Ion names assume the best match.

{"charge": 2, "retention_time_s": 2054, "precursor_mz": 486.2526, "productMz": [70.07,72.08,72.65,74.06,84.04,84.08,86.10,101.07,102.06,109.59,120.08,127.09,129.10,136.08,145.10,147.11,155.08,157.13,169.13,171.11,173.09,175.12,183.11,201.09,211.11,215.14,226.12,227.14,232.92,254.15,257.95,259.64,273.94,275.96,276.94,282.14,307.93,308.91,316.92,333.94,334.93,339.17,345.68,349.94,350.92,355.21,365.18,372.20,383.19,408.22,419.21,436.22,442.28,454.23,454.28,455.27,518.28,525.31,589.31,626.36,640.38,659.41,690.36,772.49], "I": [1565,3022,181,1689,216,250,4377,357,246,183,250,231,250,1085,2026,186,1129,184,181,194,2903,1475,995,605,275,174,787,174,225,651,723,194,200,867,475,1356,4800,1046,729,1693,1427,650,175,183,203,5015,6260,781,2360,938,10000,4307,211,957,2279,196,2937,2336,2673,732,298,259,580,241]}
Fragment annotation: 419.21 = y3 | 365.18 = b4-H2O | 355.21 = y3-CH4SO | 436.22 = b5-H2O | 72.08 = Imm-V | 518.28 = y4 | 173.09 = int(AT) | 589.31 = y5 | 383.19 = b4 | 525.31 = y5-CH4SO | 454.28 = y4-CH4SO | 145.10 = int(AT-CO) | 74.06 = Imm-T | 70.07 = Imm-P | 175.12 = y1 | 282.14 = b3 | 155.08 = int(AT-H2O) | 183.11 = a2 | 454.23 = b5 | 372.20 = y7-H2O^2 | 626.36 = y6-CH4SO | 254.15 = a3 | 690.36 = y6 | 101.07 = Imm-Q | 211.11 = b2 | 84.04 = a1 | 259.64 = y4^2 | 171.11 = int(VA) | 345.68 = y6^2
Assignment: (pyro)-QVATAVPM(ox)R [99%]
Mods: cyclisation to pyroglutamate on the N-terminus and oxidation on M8 | Chemical formula: C41H70N12O13S | Calculated mass: 970.4906 Da | Mass error: +0.0 ppm | Backbone bonds with an ion: 6 of 8 | Source protein: Membrane protein (pilM, P74186) | Taxon: Synechocystis sp. | Order not shown by the fragments: Q1-V2, P7-M8

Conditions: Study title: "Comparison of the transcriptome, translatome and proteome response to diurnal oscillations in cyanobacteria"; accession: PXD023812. This sample is of Synechocystis sp. PCC 6803 substr. GT-I origin. The study asks why oscillating transcription under day-night cycles does not translate into oscillating protein levels in cyanobacteria. Synechocystis sp. PCC 6803 was grown in a turbidostat photobioreactor under an artificial sinusoidal day-night light regime and sampled at five diurnal time points in duplicate. The runs are the shotgun proteomics layer of a transcriptome, translatome and proteome comparison. Conditions of this sample: strain: PCC 6803 substrain GT-I; material: cells; medium: BG-11; setting: turbidostat photobioreactor, artificial day-night light regime, 7% CO2. The digestion used trypsin. Data were collected with HCD fragmentation on Q Exactive HF.